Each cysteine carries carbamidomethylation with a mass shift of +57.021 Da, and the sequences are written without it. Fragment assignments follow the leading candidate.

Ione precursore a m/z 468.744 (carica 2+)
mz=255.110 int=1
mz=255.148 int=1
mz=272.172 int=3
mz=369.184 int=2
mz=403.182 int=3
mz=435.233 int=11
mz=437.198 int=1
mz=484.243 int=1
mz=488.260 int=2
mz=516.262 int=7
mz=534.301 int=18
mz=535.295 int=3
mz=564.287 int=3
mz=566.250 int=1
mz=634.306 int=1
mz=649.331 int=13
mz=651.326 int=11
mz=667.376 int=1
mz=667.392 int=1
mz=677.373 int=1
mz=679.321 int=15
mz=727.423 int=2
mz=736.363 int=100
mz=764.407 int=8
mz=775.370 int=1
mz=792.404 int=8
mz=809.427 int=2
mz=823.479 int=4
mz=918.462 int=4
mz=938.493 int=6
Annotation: [(272.172, "y2"), (435.233, "y3"), (534.301, "y4"), (649.331, "y5"), (736.363, "y6"), (403.182, "b4"), (255.148, "y2-NH3"), (484.243, "b5-H2O")]
What it could be:
#1 SLSDVYPR (confidence 99%)
Chemical formula: C41H65N11O14
Monoisotopic mass: 935.4712 Da

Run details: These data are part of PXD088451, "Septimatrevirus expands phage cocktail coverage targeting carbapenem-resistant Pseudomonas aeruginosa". The sample was digested using trypsin. Tandem mass spectra were obtained on timsTOF HT.